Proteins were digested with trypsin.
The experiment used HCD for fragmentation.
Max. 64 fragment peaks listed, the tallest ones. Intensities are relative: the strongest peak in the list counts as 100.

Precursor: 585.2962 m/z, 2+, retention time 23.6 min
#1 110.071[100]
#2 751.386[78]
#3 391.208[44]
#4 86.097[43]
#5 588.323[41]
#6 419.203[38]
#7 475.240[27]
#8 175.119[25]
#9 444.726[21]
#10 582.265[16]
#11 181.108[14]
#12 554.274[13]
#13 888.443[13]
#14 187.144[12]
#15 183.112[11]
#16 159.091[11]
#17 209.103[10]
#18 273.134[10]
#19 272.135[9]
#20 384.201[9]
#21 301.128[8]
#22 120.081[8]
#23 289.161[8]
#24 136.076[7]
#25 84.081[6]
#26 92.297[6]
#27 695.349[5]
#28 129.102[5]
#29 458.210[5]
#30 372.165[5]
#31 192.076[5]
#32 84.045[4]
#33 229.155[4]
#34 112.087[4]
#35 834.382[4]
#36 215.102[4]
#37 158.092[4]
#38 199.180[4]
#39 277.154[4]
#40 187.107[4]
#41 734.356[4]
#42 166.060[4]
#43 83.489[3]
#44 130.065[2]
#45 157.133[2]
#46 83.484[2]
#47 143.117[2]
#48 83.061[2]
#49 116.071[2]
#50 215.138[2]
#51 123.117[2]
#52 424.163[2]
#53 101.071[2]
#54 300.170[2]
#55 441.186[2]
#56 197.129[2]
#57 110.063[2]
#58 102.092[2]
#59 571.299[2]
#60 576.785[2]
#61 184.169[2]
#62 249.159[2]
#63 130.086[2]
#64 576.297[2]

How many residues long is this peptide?
9 residues long.

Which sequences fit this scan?
* [Gln->pyro-Glu]-QVAHYLWNR [0.99]

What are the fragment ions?
y1 (175.119); y2 (289.161); y3 (475.240); y4 (588.323); y5 (751.386); y6 (888.443); y6 2+ (444.726); b4 (419.203); b5 (582.265); b6 (695.349); y1-NH3 (158.092); y2-NH3 (272.135); y3-NH3 (458.210); y4-NH3 (571.299); y5-NH3 (734.356); a1 (84.045); a2 (183.112); a4 (391.208); a5 (554.274); parent-NH3 2+ (576.785); int AH-CO (181.108); int AH (209.103); int YL-CO (249.159); int HY-CO (273.134); int YL (277.154); int LW (300.170); int HY (301.128); int AHY (372.165); imm(L/I) (86.097); imm(Q) (101.071); imm(H) (110.071); imm(R-NH3) (112.087); imm(Y) (136.076); imm(W) (159.091)

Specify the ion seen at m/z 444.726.
m/z: 444.726 | Ion: y6 2+ | Description: the last 6 residues (HYLWNR), charge 2+

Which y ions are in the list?
y1, y2, y3, y4, y5 and y6.

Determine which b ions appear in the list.
b4, b5 and b6.

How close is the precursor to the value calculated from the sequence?
theoretical_mz=585.2962; error=+0.1 ppm.